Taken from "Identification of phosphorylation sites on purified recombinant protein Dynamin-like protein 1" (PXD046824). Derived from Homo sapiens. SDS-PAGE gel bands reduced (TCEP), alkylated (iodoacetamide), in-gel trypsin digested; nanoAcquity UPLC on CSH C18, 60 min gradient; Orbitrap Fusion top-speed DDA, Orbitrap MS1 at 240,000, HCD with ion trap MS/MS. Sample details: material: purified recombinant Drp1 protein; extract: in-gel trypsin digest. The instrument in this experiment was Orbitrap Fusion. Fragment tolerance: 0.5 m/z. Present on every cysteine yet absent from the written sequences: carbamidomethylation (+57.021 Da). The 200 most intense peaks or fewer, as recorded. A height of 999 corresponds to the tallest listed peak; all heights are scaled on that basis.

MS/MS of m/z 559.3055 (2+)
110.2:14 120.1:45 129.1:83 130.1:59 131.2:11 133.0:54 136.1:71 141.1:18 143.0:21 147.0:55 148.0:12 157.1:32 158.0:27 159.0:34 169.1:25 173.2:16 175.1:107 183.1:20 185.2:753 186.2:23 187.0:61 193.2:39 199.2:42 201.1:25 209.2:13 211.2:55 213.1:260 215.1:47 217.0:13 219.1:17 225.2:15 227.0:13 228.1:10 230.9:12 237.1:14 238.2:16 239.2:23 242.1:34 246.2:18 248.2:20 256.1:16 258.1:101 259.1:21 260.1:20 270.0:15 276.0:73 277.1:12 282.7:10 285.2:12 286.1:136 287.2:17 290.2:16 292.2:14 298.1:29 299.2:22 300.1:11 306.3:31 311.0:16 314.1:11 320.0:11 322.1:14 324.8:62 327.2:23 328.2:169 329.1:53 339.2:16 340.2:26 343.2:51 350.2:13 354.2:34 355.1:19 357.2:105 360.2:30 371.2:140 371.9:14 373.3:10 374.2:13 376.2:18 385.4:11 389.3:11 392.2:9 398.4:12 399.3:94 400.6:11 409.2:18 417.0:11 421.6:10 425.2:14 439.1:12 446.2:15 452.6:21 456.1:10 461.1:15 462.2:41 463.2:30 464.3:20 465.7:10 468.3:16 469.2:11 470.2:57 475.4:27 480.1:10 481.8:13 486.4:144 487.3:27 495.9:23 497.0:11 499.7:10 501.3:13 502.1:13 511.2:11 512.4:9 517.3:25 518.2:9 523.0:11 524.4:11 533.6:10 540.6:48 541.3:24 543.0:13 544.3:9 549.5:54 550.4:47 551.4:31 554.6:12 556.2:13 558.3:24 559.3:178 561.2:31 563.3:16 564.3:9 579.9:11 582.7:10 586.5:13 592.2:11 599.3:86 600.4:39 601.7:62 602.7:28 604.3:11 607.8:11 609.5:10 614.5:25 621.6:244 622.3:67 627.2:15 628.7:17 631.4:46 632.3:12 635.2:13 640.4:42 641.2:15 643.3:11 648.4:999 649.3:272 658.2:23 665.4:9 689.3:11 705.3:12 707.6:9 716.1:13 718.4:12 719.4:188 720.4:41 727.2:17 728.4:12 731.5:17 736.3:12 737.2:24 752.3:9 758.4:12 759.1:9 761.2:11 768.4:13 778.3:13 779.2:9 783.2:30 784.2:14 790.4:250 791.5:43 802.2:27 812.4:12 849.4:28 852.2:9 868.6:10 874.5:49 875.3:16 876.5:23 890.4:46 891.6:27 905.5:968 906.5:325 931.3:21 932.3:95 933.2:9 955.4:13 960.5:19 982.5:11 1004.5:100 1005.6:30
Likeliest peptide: AIGAS(ph)APILPK
Chance of being right: 95%
Not ruled out: n/a
Chemical formula: C48H85N12O16P
Share of listed intensity explained: 28%
Cleavages seen: 6 of 10
Neutral mass: 1116.596 Da
Order not fixed by the main ion series: A1-I2, A4-P7
Peak assignments: 147.0 y1, 357.2 y3, 876.5 y8, 185.2 b2, 242.1 b3, 648.4 b7, 874.5 b9, 129.1 y1-H2O, 340.2 y3-NH3, 621.6 y6-NH3, 462.2 b5-H2O, 157.1 a2, 649.3 b7 iso1, 875.3 b9 iso1